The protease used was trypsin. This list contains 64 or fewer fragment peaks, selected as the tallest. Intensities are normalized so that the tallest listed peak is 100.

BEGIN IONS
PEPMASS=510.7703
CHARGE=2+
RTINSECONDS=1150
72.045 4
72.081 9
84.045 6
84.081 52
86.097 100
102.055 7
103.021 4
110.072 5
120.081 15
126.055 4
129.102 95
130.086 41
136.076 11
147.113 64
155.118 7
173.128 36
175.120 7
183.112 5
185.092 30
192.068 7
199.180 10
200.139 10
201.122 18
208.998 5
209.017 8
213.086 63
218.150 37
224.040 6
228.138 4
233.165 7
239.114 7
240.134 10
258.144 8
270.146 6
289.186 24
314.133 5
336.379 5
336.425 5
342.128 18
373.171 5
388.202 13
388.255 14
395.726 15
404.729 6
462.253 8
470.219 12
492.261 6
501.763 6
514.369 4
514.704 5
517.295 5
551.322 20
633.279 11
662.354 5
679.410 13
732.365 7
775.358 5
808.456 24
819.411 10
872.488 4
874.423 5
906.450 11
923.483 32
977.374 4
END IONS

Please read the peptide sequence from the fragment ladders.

The precursor ion (m/z 510.7703, charge 2+) has a neutral mass of 1019.526 Da.

Reading the y ions from the C-terminus, with water plus a proton (19.018) as the start:
y1 147.113: +128.095 = K
y2 218.150: +71.037 = A
y3 289.186: +71.036 = A
y4 388.255: +99.069 = V
y5 551.322: +163.067 = Y
y6 679.410: +128.088 = K
y7 808.456: +129.046 = E
y8 923.483: +115.027 = D
Remainder from the last y ion to MH+: 97.05 = P

b ladder from the N-terminus, baseline proton = 1.007:
b2 213.086: +212.079 = possibly D + P
b3 342.128: +129.042 = E
b4 470.219: +128.091 = K
b5 633.279: +163.060 = Y
b6 732.365: +99.086 = V
b8 874.423: +142.058 = tentatively A + A
From the last b ion up to MH+ less water: 128.10 = K

The peptide that matches is PDEKYVAAK, with a calculated mass of 1019.529 Da.

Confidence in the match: 99%
Explained peaks: 147.113 y1 | 218.150 y2 | 289.186 y3 | 388.255 y4 | 551.322 y5 | 679.410 y6 | 808.456 y7 | 404.729 y7++ | 923.483 y8 | 213.086 b2 | 342.128 b3 | 470.219 b4 | 633.279 b5 | 732.365 b6 | 874.423 b8 | 129.102 y1-H2O | 130.086 y1-NH3 | 200.139 y2-H2O | 201.122 y2-NH3 | 395.726 y7-H2O++ | 906.450 y8-NH3 | 185.092 a2 | 314.133 a3 | 501.763 precursor-H2O++ | 240.134 EK-H2O internal | 258.144 EK internal | 373.171 DEK internal | 72.081 imm V | 84.045 imm E-H2O | 84.081 imm K-NH3 | 102.055 imm E | 136.076 imm Y